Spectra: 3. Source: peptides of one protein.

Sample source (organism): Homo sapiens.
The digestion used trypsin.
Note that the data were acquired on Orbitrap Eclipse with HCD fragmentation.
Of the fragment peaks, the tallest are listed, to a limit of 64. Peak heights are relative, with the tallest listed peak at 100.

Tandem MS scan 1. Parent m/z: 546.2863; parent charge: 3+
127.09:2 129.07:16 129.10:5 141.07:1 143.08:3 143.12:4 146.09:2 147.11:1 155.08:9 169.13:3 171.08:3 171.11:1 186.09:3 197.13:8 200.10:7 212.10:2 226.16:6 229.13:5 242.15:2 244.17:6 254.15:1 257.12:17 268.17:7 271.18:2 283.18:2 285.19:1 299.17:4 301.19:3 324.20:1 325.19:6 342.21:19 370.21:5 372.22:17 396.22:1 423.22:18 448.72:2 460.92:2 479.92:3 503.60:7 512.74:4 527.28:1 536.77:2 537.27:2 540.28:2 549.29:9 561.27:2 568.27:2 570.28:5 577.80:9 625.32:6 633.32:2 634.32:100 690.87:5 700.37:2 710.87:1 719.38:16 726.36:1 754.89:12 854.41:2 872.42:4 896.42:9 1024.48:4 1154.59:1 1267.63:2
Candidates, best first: {"GAAGLP(ox)GPKGDRGDAGPK": 0.90}
Fragment annotation: 127.09 [int. GP-CO]; 129.07 [b2]; 129.10 [y1-H2O]; 143.08 [int. AA]; 143.12 [int. GL-CO]; 147.11 [y1]; 155.08 [int. GP]; 171.08 [int. P(ox)G]; 171.11 [int. GL]; 200.10 [b3]; 226.16 [y2-H2O]; 229.13 [a4]; 242.15 [int. AGL]; 244.17 [y2]; 257.12 [b4]; 283.18 [y3-H2O]; 301.19 [y3]; 342.21 [a5]; 370.21 [b5]; 372.22 [y4]; 396.22 [int. P(ox)GPK]; 479.92 [y15³⁺]; 503.60 [y16³⁺]; 527.28 [y17³⁺]; 549.29 [y11²⁺]; 568.27 [int. P(ox)GPKGD]; 577.80 [y12²⁺]; 625.32 [y13-H2O²⁺]; 633.32 [b14²⁺]; 634.32 [y13²⁺]; 690.87 [y14²⁺]; 700.37 [y7]; 710.87 [y15-NH3²⁺]; 719.38 [y15²⁺]; 754.89 [y16²⁺]; 854.41 [y9-H2O]; 872.42 [y9]; 1154.59 [y12]; 1267.63 [y13]

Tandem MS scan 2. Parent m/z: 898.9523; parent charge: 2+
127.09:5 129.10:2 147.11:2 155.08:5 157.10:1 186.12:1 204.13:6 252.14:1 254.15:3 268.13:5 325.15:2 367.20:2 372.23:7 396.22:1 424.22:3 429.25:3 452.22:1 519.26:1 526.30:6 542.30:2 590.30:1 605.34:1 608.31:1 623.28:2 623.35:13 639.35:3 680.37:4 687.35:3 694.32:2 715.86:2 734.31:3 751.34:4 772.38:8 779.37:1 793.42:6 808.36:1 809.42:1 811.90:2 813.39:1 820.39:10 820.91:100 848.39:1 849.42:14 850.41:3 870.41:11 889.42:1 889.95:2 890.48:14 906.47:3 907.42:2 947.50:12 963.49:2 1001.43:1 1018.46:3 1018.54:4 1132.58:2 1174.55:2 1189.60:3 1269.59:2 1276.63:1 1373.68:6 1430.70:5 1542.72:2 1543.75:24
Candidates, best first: {"VGPP(ox)GPSGNAGPP(ox)GPPGPAGK": 0.90}
Fragment annotation: 127.09 [int. GP-CO]; 129.10 [a2]; 147.11 [y1]; 155.08 [int. GP]; 157.10 [b2]; 186.12 [y2-H2O]; 204.13 [y2]; 252.14 [int. GPP]; 254.15 [b3]; 268.13 [int. GPP(ox)]; 325.15 [int. GPP(ox)G]; 367.20 [b4]; 372.23 [y4]; 396.22 [a5]; 424.22 [b5]; 429.25 [y5]; 452.22 [int. PP(ox)GPS]; 519.26 [int. PP(ox)GPPG]; 526.30 [y6]; 590.30 [b7-H2O]; 608.31 [b7]; 623.35 [y7]; 680.37 [y8]; 687.35 [y16²⁺]; 715.86 [y17²⁺]; 772.38 [y18²⁺]; 779.37 [b9]; 793.42 [y9]; 811.90 [y19-H2O²⁺]; 820.91 [y19²⁺]; 849.42 [y20²⁺]; 850.41 [b10]; 889.42 [b11-H2O]; 889.95 [parent-H2O²⁺]; 890.48 [y10]; 947.50 [y11]; 1018.54 [y12]; 1132.58 [y13]; 1174.55 [b14]; 1189.60 [y14]; 1276.63 [y15]; 1373.68 [y16]; 1430.70 [y17]; 1543.75 [y18]

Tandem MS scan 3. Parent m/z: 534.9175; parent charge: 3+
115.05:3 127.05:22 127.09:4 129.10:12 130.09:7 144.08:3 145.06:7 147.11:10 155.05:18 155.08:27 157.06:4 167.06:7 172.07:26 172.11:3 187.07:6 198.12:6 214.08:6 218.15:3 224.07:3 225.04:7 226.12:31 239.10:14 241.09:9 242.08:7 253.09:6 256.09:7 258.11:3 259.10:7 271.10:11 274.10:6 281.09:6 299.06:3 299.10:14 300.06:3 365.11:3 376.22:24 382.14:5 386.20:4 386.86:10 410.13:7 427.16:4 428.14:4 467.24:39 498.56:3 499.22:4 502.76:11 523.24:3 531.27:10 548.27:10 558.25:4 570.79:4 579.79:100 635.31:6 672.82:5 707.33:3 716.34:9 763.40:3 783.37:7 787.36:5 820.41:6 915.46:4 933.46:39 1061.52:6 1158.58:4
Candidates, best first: {"GNSGEPGAP(ox)GSKGDTGAK": 0.90}
Fragment annotation: 127.05 [int. SG-H2O]; 127.09 [int. PG-CO]; 129.10 [y1-H2O]; 130.09 [y1-NH3]; 144.08 [a2]; 145.06 [int. SG]; 147.11 [y1]; 155.05 [b2-NH3]; 155.08 [int. PG]; 172.07 [b2]; 187.07 [int. GE]; 218.15 [y2]; 226.12 [int. PGA]; 241.09 [b3-H2O]; 242.08 [b3-NH3]; 256.09 [int. SGE-H2O]; 258.11 [int. P(ox)GS]; 259.10 [b3]; 274.10 [int. SGE]; 299.10 [b4-NH3]; 376.22 [y4]; 386.20 [int. P(ox)GSK]; 427.16 [b5-H2O]; 428.14 [b5-NH3]; 467.24 [y10²⁺]; 502.76 [y11²⁺]; 531.27 [y12²⁺]; 548.27 [y6]; 558.25 [int. P(ox)GSKGD]; 570.79 [y13-H2O²⁺]; 579.79 [y13²⁺]; 635.31 [y14-H2O²⁺]; 672.82 [y15²⁺]; 707.33 [y16-H2O²⁺]; 716.34 [y16²⁺]; 763.40 [y8]; 820.41 [y9]; 915.46 [y10-H2O]; 933.46 [y10]; 1061.52 [y12]; 1158.58 [y13]

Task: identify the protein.
Collagen alpha-1(I) chain (COL1A1, P02452).

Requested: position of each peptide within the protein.
GNSGEPGAPGSKGDTGAK (431-448), GAAGLPGPKGDRGDAGPK (734-751), VGPPGPSGNAGPPGPPGPAGK (883-903).

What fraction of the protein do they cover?
The peptides include 57 of the 1464 residues of the protein (4%).